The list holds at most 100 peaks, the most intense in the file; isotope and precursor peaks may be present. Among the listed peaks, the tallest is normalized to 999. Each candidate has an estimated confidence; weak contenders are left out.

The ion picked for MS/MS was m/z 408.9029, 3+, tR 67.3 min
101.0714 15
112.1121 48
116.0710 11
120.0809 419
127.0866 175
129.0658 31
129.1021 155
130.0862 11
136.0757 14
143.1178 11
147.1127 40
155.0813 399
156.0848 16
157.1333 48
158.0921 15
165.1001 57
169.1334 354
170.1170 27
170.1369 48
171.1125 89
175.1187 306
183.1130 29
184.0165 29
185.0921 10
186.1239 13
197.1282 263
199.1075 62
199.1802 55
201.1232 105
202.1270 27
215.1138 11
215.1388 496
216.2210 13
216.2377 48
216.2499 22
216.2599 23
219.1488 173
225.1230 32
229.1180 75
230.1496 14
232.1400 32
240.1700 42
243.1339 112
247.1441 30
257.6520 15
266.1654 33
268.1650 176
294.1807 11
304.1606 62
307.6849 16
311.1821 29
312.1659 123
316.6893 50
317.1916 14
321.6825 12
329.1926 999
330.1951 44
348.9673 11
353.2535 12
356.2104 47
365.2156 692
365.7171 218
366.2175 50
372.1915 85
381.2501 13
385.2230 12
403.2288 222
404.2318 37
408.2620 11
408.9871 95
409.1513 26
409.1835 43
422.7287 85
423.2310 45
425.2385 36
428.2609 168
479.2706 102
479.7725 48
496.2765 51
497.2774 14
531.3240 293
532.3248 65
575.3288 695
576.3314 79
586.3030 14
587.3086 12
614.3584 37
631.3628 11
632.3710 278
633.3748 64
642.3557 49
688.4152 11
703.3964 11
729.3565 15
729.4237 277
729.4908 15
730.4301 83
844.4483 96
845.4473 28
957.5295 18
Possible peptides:
- (+26)-AGIIDPTKVER, probability 0.85
Mods: an acetaldehyde adduct on the N-terminus
Calculated monoisotopic mass: 1223.6874 Da
Intensity explained: 46%
Bond coverage: 9 of 10
Residues the ladder does not order: A1-G2
Annotation:
- 175.1187: y1
- 304.1606: y2
- 403.2288: y3
- 531.3240: y4
- 266.1654: y4(2+)
- 632.3710: y5
- 316.6893: y5(2+)
- 729.4237: y6
- 365.2156: y6(2+)
- 844.4483: y7
- 422.7287: y7(2+)
- 957.5295: y8
- 479.2706: y8(2+)
- 155.0813: b2
- 268.1650: b3
- 381.2501: b4
- 496.2765: b5
- 158.0921: y1-17
- 385.2230: y3-18
- 257.6520: y4-17(2+)
- 614.3584: y5-18
- 307.6849: y5-18(2+)
- 356.2104: y6-18(2+)
- 127.0866: a2
- 240.1700: a3
- 353.2535: a4
- 143.1178: int(GI-28)
- 171.1125: int(GI)
- 199.1075: int(PT)
- 201.1232: int(ID-28)
- 229.1180: int(ID)
- 230.1496: int(TK)
- 156.0848: b2 isotope
- 202.1270: int(ID-28) isotope
- 317.1916: y5(2+) isotope
- 365.7171: y6(2+) isotope
- 366.2175: y6(2+) 2nd isotope
- 404.2318: y3 isotope
- 423.2310: y7(2+) isotope
- 479.7725: y8(2+) isotope
- 497.2774: b5 isotope
- 532.3248: y4 isotope
- 633.3748: y5 isotope
- 730.4301: y6 isotope
- 845.4473: y7 isotope

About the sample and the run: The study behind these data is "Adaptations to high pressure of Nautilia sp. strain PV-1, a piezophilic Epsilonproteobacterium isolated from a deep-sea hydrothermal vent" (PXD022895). Organism of origin: Nautilia sp. PV-1. Cells lysed in Laemmli buffer with sonication and urea, SDS-PAGE gel bands trypsin-digested, peptides desalted on a precolumn and separated on a 75 µm nano column; label-free spectral counting on Q Exactive HF with nanoelectrospray. Sample details: strain: PV-1; material: cells; genome: NZ_CP026530. Protease: trypsin. The instrument used was Q Exactive HF.